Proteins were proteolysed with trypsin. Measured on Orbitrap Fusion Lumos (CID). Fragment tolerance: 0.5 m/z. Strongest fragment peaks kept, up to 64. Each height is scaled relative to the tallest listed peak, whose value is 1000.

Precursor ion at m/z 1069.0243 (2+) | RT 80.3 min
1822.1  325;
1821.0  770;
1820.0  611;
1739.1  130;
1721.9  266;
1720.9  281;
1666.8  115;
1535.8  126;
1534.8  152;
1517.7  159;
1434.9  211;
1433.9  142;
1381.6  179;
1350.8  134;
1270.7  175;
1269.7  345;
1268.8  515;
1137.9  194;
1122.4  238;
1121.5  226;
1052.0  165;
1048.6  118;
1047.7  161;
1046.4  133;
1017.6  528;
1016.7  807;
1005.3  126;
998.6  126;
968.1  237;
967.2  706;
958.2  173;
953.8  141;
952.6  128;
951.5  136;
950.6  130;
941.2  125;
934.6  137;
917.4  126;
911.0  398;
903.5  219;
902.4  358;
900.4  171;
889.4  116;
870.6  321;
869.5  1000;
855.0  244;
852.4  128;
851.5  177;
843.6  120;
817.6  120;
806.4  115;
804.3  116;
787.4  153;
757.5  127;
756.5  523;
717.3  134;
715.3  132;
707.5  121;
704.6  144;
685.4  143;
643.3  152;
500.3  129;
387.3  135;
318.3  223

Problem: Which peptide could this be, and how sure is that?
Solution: AKAEAGDLLFGNMDTWVLW (prob. 99%)

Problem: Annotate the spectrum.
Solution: {"b9": 869.5, "b10": 1016.7, "b17 isotope": 1821.0, "b18^2": 967.2, "b17": 1820.0, "b10 isotope": 1017.6, "b8": 756.5, "y10": 1268.8, "y10 isotope": 1269.7, "b9 isotope": 870.6, "b16": 1720.9, "b16 isotope": 1721.9, "y9": 1121.5, "y2": 318.3, "y11": 1381.6, "b9-18": 851.5, "b15-17": 1517.7, "b15": 1534.8, "b7": 643.3, "y5": 704.6, "b14": 1433.9, "y7": 950.6, "a6": 500.3, "b8 isotope": 757.5, "b10-18": 998.6, "b15 isotope": 1535.8, "y14": 1666.8}

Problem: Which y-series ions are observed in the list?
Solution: y2, y5, y7, y9, y10, y11 and y14.

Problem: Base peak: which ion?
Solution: Peak at m/z 869.5, assigned b9: the first 9 residues (AKAEAGDLL), charge 1+.